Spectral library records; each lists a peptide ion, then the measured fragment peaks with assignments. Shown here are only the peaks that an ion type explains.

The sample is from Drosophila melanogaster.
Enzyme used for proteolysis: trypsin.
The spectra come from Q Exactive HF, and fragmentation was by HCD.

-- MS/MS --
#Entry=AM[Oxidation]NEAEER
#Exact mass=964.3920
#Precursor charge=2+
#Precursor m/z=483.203
|m/z|Rel. Int.|Annotation|
|:-:|:-:|:-:|
|155.082|20|b2-CH4SO|
|158.093|2|y1-NH3|
|175.119|28|y1|
|219.080|37|b2|
|226.082|3|int NE-H2O|
|244.093|7|int NE|
|262.085|6|int M[Oxidation]N|
|269.124|11|b3-CH4SO|
|287.134|2|y2-NH3|
|304.162|41|y2|
|315.129|2|int NEA|
|333.123|6|b3|
|398.166|8|b4-CH4SO|
|415.196|5|y3-H2O|
|415.684|6|y7-CH4SO²⁺|
|433.205|22|y3|
|439.171|6|y7-NH3²⁺|
|447.684|7|y7²⁺|
|451.204|36|precursor-CH4SO²⁺|
|462.164|2|b4|
|487.212|2|y4-NH3|
|504.241|56|y4|
|598.250|2|b6-CH4SO|
|615.270|9|y5-H2O|
|633.286|24|y5|
|730.302|15|y6-NH3|
|747.328|100|y6|
Estimated confidence: 99%

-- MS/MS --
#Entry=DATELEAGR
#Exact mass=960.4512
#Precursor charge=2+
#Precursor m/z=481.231
|m/z|Rel. Int.|Annotation|
|:-:|:-:|:-:|
|74.061|18|immonium T|
|84.045|18|immonium E-H2O|
|86.097|100|immonium L/I|
|88.040|13|a1|
|102.055|6|immonium E|
|158.092|4|y1-NH3|
|159.076|56|a2|
|175.118|18|y1|
|187.071|32|b2|
|232.140|11|y2|
|270.108|22|b3-H2O|
|288.119|6|b3|
|303.177|35|y3|
|379.200|4|y7-H2O²⁺|
|399.152|6|b4-H2O|
|414.208|4|y4-H2O|
|432.219|58|y4|
|545.303|79|y5|
|656.335|6|y6-H2O|
|674.344|34|y6|
|775.393|20|y7|
Estimated confidence: 99%

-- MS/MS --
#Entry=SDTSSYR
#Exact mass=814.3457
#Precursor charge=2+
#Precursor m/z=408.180
|m/z|Rel. Int.|Annotation|
|:-:|:-:|:-:|
|60.045|100|a1|
|74.061|76|immonium T|
|136.076|13|immonium Y|
|158.093|9|y1-NH3|
|175.072|91|a2|
|175.119|66|y1|
|203.066|89|b2|
|338.182|16|y2|
|355.658|18|y6-H2O²⁺|
|425.215|66|y3|
|512.248|62|y4|
|613.293|54|y5|
Estimated confidence: 99%

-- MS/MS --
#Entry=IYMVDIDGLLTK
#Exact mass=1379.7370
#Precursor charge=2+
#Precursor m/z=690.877
|m/z|Rel. Int.|Annotation|
|:-:|:-:|:-:|
|104.053|7|immonium M|
|129.102|4|y1-H2O|
|130.085|1|y1-NH3|
|136.076|73|immonium Y|
|147.113|5|y1|
|203.122|16|int MV-CO|
|230.149|2|y2-H2O|
|231.116|6|int MV|
|248.160|11|y2|
|249.160|100|a2|
|267.116|10|int YM-CO|
|277.154|73|b2|
|286.140|5|int IDG|
|295.111|7|int YM|
|346.144|6|int MVD|
|361.244|15|y3|
|399.225|6|int IDGL|
|401.167|6|int DIDG|
|408.195|11|b3|
|474.327|2|y4|
|531.349|26|y5|
|646.376|13|y6|
|759.464|18|y7|
|856.475|1|y8-H2O|
|874.487|44|y8|
|973.558|36|y9|
|1086.593|1|y10-H2O|
|1104.595|44|y10|
|1267.664|8|y11|
Estimated confidence: 99%